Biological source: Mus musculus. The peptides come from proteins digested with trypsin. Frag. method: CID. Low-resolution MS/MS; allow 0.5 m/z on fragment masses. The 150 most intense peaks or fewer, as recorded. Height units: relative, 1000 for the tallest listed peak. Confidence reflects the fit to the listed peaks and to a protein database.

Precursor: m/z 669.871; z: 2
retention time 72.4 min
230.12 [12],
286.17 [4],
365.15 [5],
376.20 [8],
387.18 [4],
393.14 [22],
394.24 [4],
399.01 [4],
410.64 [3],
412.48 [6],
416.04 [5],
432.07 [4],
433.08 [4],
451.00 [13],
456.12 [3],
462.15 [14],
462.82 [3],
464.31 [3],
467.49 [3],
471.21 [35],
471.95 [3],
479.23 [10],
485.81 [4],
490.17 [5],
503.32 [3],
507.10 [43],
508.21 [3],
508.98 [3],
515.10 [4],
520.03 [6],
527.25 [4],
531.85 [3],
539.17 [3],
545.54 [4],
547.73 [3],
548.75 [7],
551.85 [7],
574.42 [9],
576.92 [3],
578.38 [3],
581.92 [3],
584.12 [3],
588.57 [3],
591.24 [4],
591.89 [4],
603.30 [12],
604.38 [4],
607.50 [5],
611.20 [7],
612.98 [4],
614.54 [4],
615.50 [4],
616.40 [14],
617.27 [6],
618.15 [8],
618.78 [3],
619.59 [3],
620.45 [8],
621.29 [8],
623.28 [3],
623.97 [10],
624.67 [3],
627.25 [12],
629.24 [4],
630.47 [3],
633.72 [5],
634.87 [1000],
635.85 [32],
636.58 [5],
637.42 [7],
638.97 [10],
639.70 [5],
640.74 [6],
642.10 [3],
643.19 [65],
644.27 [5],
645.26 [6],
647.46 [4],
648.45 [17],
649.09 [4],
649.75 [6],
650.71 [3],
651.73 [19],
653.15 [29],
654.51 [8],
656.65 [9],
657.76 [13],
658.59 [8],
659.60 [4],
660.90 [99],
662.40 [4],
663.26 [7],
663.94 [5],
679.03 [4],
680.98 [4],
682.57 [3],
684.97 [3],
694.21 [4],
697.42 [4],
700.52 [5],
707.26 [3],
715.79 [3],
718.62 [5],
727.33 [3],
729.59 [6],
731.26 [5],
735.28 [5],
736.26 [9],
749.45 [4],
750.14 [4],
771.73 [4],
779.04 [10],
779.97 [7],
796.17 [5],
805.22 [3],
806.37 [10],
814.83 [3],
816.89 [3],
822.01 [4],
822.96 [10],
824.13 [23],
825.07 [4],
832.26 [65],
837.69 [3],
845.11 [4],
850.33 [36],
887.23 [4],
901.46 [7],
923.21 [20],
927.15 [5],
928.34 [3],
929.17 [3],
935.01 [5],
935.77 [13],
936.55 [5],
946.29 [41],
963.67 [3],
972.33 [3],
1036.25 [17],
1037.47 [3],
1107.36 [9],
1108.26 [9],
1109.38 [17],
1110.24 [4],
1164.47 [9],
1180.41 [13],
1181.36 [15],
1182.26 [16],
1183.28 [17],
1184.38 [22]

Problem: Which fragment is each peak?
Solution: y(8) 832.26, y(9) +N 946.29, b(1) +(+229.16)-Y 393.14, b(2) +N 507.10, b(5) +PGY 824.13, b(6) +V 923.21, b(4)-H2O 643.19, b(1) M+1 394.24, b(2) M+1 508.21, b(4)-H2O M+1 644.27, b(5) M+1 825.07

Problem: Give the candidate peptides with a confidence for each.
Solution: (+229.16)-YNPGYVLAGR (confidence 99%)